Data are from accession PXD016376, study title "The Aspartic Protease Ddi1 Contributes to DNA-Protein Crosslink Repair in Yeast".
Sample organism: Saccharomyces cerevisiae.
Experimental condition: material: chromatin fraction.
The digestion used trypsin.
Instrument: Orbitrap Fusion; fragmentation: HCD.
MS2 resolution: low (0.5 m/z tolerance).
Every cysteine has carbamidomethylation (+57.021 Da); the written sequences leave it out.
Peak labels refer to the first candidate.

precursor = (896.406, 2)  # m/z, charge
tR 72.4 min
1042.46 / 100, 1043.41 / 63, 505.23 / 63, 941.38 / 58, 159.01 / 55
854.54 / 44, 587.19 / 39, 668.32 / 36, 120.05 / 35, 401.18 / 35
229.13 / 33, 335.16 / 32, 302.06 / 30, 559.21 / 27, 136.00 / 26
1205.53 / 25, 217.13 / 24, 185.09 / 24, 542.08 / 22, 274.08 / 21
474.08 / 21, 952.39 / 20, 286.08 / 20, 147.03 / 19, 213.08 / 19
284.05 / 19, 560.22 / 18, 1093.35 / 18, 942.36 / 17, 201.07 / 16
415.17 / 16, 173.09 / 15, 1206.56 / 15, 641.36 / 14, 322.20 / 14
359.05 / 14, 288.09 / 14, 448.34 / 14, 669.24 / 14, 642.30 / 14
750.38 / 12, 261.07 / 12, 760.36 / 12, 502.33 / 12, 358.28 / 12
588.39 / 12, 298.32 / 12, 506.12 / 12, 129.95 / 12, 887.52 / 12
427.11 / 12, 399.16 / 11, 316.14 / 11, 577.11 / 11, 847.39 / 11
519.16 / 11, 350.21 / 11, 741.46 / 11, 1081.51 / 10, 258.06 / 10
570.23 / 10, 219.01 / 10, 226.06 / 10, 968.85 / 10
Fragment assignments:
ion	m/z
y1 +K	147.03
y3 +GM	335.16
y4 +L	448.34
y5 +G	505.23
y6 +Y	668.32
y7 +W	854.54
y8 +S	941.38
y9 +T	1042.46
y10 +Y	1205.53
b2 +GD	173.09
b3 +I	286.08
b4 +D	401.18
b5 +W	587.19
b6 +Y	750.38
y2-NH3	261.07
a3	258.06
a5	559.21
precursor-H2O++	887.52
imm Y	136.00
imm W	159.01
y5 M+1	506.12
y6 M+1	669.24
y8 M+1	942.36
y9 M+1	1043.41
y10 M+1	1206.56
Match: GDIDWYTSWYGLGMK (0.99)
Molecular formula: C84H114N18O24S | Monoisotopic mass: 1790.7974 Da | Backbone bonds with an ion: 12 of 14 | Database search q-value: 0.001 | Organism: Saccharomyces cerevisiae | Measured neutral mass: 1790.797 Da